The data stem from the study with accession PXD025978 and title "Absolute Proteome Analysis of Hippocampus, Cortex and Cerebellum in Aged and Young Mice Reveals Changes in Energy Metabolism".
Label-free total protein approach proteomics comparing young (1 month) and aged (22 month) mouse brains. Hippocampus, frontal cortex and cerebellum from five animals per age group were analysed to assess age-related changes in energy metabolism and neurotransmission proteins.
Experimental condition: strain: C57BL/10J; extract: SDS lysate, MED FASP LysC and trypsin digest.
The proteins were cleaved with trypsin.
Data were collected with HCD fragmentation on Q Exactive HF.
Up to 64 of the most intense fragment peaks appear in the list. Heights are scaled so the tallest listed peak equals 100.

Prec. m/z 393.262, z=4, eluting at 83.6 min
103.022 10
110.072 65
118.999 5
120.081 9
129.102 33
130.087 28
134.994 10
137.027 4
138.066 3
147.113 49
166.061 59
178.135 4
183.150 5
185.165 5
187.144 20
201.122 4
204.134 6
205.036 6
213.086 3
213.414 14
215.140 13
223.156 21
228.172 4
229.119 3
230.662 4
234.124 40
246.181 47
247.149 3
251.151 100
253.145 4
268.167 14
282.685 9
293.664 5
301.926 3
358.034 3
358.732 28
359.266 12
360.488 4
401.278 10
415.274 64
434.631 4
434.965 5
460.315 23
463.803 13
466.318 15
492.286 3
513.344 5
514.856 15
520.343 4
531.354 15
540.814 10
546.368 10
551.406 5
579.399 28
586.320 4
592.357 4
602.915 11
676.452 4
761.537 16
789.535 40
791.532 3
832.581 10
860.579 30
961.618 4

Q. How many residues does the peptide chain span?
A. A total of 14 residues.

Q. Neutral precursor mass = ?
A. Applying (m/z − 1.00728) × 4 yields 1569.019 Da.

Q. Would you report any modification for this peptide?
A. No, none to report.

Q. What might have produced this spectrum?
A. IHPLVRLPLATIVK - almost certain

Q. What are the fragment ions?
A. 147.11 (y1), 246.18 (y2), 359.27 (y3), 460.32 (y4), 230.66 (y4++), 531.35 (y5), 251.15 (b2), 358.73 (b6++), 415.27 (b7++), 463.80 (b8++), 520.34 (b9++), 129.10 (y1-H2O), 130.09 (y1-NH3), 228.17 (y2-H2O), 513.34 (y5-H2O), 546.37 (y10-H2O++), 602.92 (y11-H2O++), 223.16 (a2), 187.14 (TI-CO internal), 215.14 (TI internal), 466.32 (PLVR internal), 579.40 (PLVRL internal), 676.45 (PLVRLP internal), 110.07 (H immonium)

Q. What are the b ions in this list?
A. b2, b6, b7, b8 and b9.

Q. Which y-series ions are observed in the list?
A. y1, y2, y3, y4 and y5.